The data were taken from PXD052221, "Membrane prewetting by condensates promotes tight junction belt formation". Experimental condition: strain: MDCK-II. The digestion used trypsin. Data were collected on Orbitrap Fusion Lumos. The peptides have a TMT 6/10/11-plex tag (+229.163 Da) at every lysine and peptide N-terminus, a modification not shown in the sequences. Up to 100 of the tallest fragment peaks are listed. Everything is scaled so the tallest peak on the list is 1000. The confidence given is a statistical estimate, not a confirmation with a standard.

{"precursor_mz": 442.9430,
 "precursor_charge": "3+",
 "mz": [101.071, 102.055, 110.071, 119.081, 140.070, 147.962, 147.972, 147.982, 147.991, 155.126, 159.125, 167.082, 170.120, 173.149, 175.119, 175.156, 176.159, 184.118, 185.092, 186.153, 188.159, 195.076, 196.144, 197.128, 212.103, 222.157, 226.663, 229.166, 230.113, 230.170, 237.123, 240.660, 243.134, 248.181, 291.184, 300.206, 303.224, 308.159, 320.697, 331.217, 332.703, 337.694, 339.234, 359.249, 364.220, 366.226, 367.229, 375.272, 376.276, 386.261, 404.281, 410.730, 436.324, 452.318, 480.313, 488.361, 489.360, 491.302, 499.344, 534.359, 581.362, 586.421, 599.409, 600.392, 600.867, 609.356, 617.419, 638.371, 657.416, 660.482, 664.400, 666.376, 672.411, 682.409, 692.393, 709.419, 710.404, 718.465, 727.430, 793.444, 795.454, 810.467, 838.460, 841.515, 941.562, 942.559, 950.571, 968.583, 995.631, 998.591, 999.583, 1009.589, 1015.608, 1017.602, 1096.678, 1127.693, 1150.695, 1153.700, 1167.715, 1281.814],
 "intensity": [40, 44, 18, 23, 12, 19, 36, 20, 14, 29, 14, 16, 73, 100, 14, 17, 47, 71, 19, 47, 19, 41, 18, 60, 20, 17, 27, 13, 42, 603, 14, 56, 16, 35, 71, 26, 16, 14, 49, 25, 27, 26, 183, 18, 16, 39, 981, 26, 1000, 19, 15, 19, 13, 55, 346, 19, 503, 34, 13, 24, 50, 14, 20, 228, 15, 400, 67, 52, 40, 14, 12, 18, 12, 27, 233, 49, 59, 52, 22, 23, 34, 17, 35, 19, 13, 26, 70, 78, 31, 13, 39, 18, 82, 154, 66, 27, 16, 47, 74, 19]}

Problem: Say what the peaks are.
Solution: 101.071 -> imm(Q); 102.055 -> imm(E); 110.071 -> imm(H); 184.118 -> b1(2+); 212.103 -> int TQ-18; 230.113 -> int TQ; 230.170 -> intact tag; 240.660 -> b2(2+); 243.134 -> int LE; 339.234 -> a1; 359.249 -> y1-17; 367.229 -> b1; 376.276 -> y1; 410.730 -> b5-18(2+); 452.318 -> a2; 480.313 -> b2; 489.360 -> y2; 581.362 -> a3; 599.409 -> y3-18; 600.392 -> y3-17; 609.356 -> b3; 617.419 -> y3; 682.409 -> a4; 692.393 -> b4-18; 710.404 -> b4; 718.465 -> y4; 810.467 -> a5; 838.460 -> b5

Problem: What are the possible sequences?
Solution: HLETQIK
Confidence: confident
Competing matches: none